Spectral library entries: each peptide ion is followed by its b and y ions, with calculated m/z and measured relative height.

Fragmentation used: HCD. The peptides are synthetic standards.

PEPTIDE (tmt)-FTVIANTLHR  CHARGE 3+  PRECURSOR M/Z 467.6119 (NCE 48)
<peak mz="175.119" i="40"/> y1
<peak mz="312.178" i="17"/> y2
<peak mz="377.239" i="56"/> b1
<peak mz="425.262" i="10"/> y3
<peak mz="478.286" i="100"/> b2
<peak mz="526.310" i="8"/> y4
<peak mz="577.355" i="46"/> b3
<peak mz="640.353" i="9"/> y5
<peak mz="690.439" i="8"/> b4
<peak mz="711.390" i="9"/> y6
<peak mz="761.476" i="2"/> b5

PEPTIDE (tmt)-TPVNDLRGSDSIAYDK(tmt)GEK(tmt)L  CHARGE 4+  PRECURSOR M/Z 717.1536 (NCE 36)
<peak mz="331.218" i="49"/> b1
<peak mz="489.360" i="11"/> y2
<peak mz="513.301" i="4"/> b7++
<peak mz="516.845" i="49"/> y5++
<peak mz="527.339" i="9"/> b3
<peak mz="541.811" i="1"/> b8++
<peak mz="574.358" i="6"/> y6++
<peak mz="595.333" i="2"/> y12+++
<peak mz="618.402" i="3"/> y3
<peak mz="641.382" i="6"/> b4
<peak mz="642.841" i="26"/> b10++
<peak mz="655.890" i="6"/> y7++
<peak mz="666.374" i="9"/> y14+++
<peak mz="675.424" i="9"/> y4
<peak mz="686.357" i="4"/> b11++
<peak mz="691.408" i="12"/> y8++
<peak mz="704.068" i="100"/> y15+++
<peak mz="731.063" i="1"/> b16+++
<peak mz="747.950" i="3"/> y9++
<peak mz="756.409" i="80"/> b5
<peak mz="778.418" i="2"/> b13++
<peak mz="791.466" i="20"/> y10++
<peak mz="845.799" i="11"/> y19+++
<peak mz="848.980" i="2"/> y11++
<peak mz="869.493" i="4"/> b6
<peak mz="892.496" i="4"/> y12++
<peak mz="917.463" i="9"/> b15++
<peak mz="921.006" i="11"/> y13++

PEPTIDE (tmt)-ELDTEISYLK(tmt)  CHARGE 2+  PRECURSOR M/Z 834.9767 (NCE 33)
<peak mz="359.213" i="67"/> b1
<peak mz="376.276" i="78"/> y1
<peak mz="472.297" i="27"/> b2
<peak mz="489.360" i="37"/> y2
<peak mz="587.324" i="100"/> b3
<peak mz="652.423" i="22"/> y3
<peak mz="688.371" i="14"/> b4
<peak mz="739.455" i="46"/> y4
<peak mz="817.414" i="50"/> b5
<peak mz="852.539" i="25"/> y5
<peak mz="930.498" i="26"/> b6
<peak mz="981.582" i="9"/> y6
<peak mz="1017.530" i="16"/> b7
<peak mz="1082.630" i="37"/> y7
<peak mz="1180.594" i="12"/> b8
<peak mz="1197.656" i="15"/> y8
<peak mz="1293.678" i="13"/> b9
<peak mz="1310.740" i="13"/> y9

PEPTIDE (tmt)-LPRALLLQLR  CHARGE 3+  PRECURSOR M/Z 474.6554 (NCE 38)
<peak mz="175.119" i="95"/> y1
<peak mz="265.176" i="2"/> y4++
<peak mz="288.203" i="13"/> y2
<peak mz="298.708" i="54"/> b3++
<peak mz="321.719" i="2"/> y5++
<peak mz="334.226" i="7"/> b4++
<peak mz="343.254" i="69"/> b1
<peak mz="390.768" i="17"/> b5++
<peak mz="416.262" i="32"/> y3
<peak mz="440.307" i="1"/> b2
<peak mz="447.310" i="75"/> b6++
<peak mz="491.830" i="2"/> y8++
<peak mz="503.852" i="79"/> b7++
<peak mz="529.346" i="76"/> y4
<peak mz="540.356" i="40"/> y9++
<peak mz="567.882" i="100"/> b8++
<peak mz="596.408" i="1"/> b3
<peak mz="624.424" i="20"/> b9++
<peak mz="642.430" i="54"/> y5
<peak mz="755.514" i="17"/> y6
<peak mz="780.529" i="1"/> b5
<peak mz="826.551" i="25"/> y7
<peak mz="893.613" i="3"/> b6
<peak mz="1006.697" i="5"/> b7
<peak mz="1134.756" i="3"/> b8

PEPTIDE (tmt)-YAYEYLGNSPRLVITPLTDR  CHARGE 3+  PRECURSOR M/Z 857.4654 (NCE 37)
<peak mz="175.119" i="100"/> y1
<peak mz="393.234" i="29"/> b1
<peak mz="464.271" i="22"/> b2
<peak mz="601.330" i="19"/> y5
<peak mz="627.334" i="14"/> b3
<peak mz="640.888" i="16"/> y11++
<peak mz="684.404" i="12"/> y12++
<peak mz="702.378" i="14"/> y6
<peak mz="756.377" i="44"/> b4
<peak mz="769.936" i="9"/> y14++
<peak mz="772.391" i="10"/> b11++
<peak mz="815.462" i="20"/> y7
<peak mz="826.478" i="6"/> y15++
<peak mz="878.467" i="19"/> b13++
<peak mz="908.010" i="17"/> y16++
<peak mz="914.531" i="17"/> y8
<peak mz="919.440" i="32"/> b5
<peak mz="935.009" i="12"/> b14++
<peak mz="972.531" i="14"/> y17++
<peak mz="985.533" i="24"/> b15++
<peak mz="1027.615" i="10"/> y9
<peak mz="1032.524" i="16"/> b6
<peak mz="1054.063" i="12"/> y18++
<peak mz="1089.581" i="29"/> y19++
<peak mz="1198.639" i="17"/> b19++
<peak mz="1290.620" i="8"/> b9

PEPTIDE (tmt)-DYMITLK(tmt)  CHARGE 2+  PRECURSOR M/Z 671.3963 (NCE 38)
<peak mz="345.197" i="100"/> b1
<peak mz="376.276" i="60"/> y1
<peak mz="489.360" i="30"/> y2
<peak mz="508.260" i="49"/> b2
<peak mz="590.407" i="56"/> y3
<peak mz="639.301" i="73"/> b3
<peak mz="703.492" i="26"/> y4
<peak mz="752.385" i="34"/> b4
<peak mz="834.532" i="15"/> y5
<peak mz="853.433" i="26"/> b5
<peak mz="966.517" i="10"/> b6
<peak mz="997.595" i="20"/> y6

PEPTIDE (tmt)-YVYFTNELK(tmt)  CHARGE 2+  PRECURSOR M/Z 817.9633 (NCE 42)
<peak mz="376.276" i="39"/> y1
<peak mz="393.234" i="100"/> b1
<peak mz="489.360" i="20"/> y2
<peak mz="492.302" i="53"/> b2
<peak mz="618.402" i="7"/> y3
<peak mz="655.365" i="27"/> b3
<peak mz="732.445" i="7"/> y4
<peak mz="802.434" i="10"/> b4
<peak mz="833.493" i="8"/> y5
<peak mz="903.481" i="4"/> b5
<peak mz="980.561" i="5"/> y6
<peak mz="1017.524" i="4"/> b6
<peak mz="1143.625" i="4"/> y7
<peak mz="1146.567" i="4"/> b7
<peak mz="1242.693" i="1"/> y8

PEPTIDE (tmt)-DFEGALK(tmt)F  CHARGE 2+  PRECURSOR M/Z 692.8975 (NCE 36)
<peak mz="166.086" i="5"/> y1
<peak mz="345.197" i="96"/> b1
<peak mz="492.266" i="33"/> b2
<peak mz="523.344" i="63"/> y2
<peak mz="610.358" i="55"/> b7++
<peak mz="621.308" i="73"/> b3
<peak mz="636.428" i="37"/> y3
<peak mz="678.330" i="45"/> b4
<peak mz="707.465" i="18"/> y4
<peak mz="749.367" i="100"/> b5
<peak mz="764.487" i="66"/> y5
<peak mz="862.451" i="63"/> b6
<peak mz="893.529" i="32"/> y6
<peak mz="1040.598" i="49"/> y7

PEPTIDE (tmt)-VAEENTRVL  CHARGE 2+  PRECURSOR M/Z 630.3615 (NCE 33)
<peak mz="132.102" i="3"/> y1
<peak mz="231.170" i="13"/> y2
<peak mz="329.239" i="47"/> b1
<peak mz="387.271" i="3"/> y3
<peak mz="400.276" i="14"/> b2
<peak mz="488.319" i="5"/> y4
<peak mz="515.280" i="100"/> b7++
<peak mz="529.318" i="24"/> b3
<peak mz="564.814" i="28"/> b8++
<peak mz="602.362" i="17"/> y5
<peak mz="658.361" i="19"/> b4
<peak mz="731.405" i="10"/> y6
<peak mz="772.404" i="10"/> b5
<peak mz="860.447" i="5"/> y7
<peak mz="873.452" i="4"/> b6
<peak mz="931.484" i="23"/> y8

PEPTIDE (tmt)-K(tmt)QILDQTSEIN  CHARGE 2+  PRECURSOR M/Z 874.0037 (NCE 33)
<peak mz="133.061" i="7"/> y1
<peak mz="246.145" i="8"/> y2
<peak mz="528.845" i="81"/> b5++
<peak mz="587.428" i="6"/> b1
<peak mz="592.874" i="26"/> b6++
<peak mz="643.398" i="30"/> b7++
<peak mz="686.914" i="31"/> b8++
<peak mz="715.487" i="5"/> b2
<peak mz="751.435" i="100"/> b9++
<peak mz="807.977" i="20"/> b10++
<peak mz="828.571" i="5"/> b3
<peak mz="941.655" i="4"/> b4
<peak mz="1056.682" i="9"/> b5
<peak mz="1184.740" i="4"/> b6
<peak mz="1285.788" i="2"/> b7
<peak mz="1372.820" i="1"/> b8
<peak mz="1501.863" i="3"/> b9

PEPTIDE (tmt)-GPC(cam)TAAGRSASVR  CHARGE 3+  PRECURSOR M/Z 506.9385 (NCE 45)
<peak mz="175.119" i="100"/> y1
<peak mz="274.187" i="6"/> y2
<peak mz="287.192" i="57"/> b1
<peak mz="338.198" i="2"/> y6++
<peak mz="361.219" i="10"/> y3
<peak mz="366.709" i="3"/> y7++
<peak mz="384.244" i="5"/> b2
<peak mz="432.257" i="11"/> y4
<peak mz="437.746" i="7"/> y9++
<peak mz="488.270" i="5"/> y10++
<peak mz="500.763" i="8"/> b8++
<peak mz="519.289" i="33"/> y5
<peak mz="544.275" i="34"/> b3
<peak mz="568.285" i="6"/> y11++
<peak mz="579.798" i="3"/> b10++
<peak mz="616.812" i="12"/> y12++
<peak mz="623.314" i="11"/> b11++
<peak mz="645.323" i="35"/> b4
<peak mz="672.848" i="6"/> b12++
<peak mz="716.360" i="28"/> b5
<peak mz="844.418" i="5"/> b7

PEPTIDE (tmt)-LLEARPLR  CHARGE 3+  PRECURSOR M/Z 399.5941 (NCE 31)
<peak mz="175.119" i="16"/> y1
<peak mz="193.132" i="5"/> y3++
<peak mz="271.182" i="1"/> y4++
<peak mz="288.203" i="2"/> y2
<peak mz="306.701" i="100"/> y5++
<peak mz="343.254" i="15"/> b1
<peak mz="371.222" i="1"/> y6++
<peak mz="385.256" i="27"/> y3
<peak mz="406.763" i="8"/> b5++
<peak mz="427.764" i="4"/> y7++
<peak mz="455.290" i="1"/> b6++
<peak mz="456.338" i="19"/> b2
<peak mz="511.832" i="6"/> b7++
<peak mz="585.381" i="38"/> b3
<peak mz="656.418" i="4"/> b4

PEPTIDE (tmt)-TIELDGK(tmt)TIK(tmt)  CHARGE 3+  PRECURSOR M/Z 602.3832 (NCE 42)
<peak mz="331.218" i="66"/> b1
<peak mz="376.276" i="75"/> y1
<peak mz="444.302" i="23"/> b2
<peak mz="474.336" i="6"/> y4++
<peak mz="489.360" i="41"/> y2
<peak mz="502.847" i="100"/> y5++
<peak mz="560.361" i="7"/> y6++
<peak mz="573.345" i="42"/> b3
<peak mz="590.407" i="29"/> y3
<peak mz="608.371" i="15"/> b7++
<peak mz="616.903" i="16"/> y7++
<peak mz="658.895" i="16"/> b8++
<peak mz="681.424" i="13"/> y8++
<peak mz="686.429" i="12"/> b4
<peak mz="715.437" i="9"/> b9++
<peak mz="737.966" i="18"/> y9++
<peak mz="801.456" i="60"/> b5
<peak mz="858.477" i="5"/> b6
<peak mz="1004.687" i="7"/> y5
<peak mz="1119.714" i="6"/> y6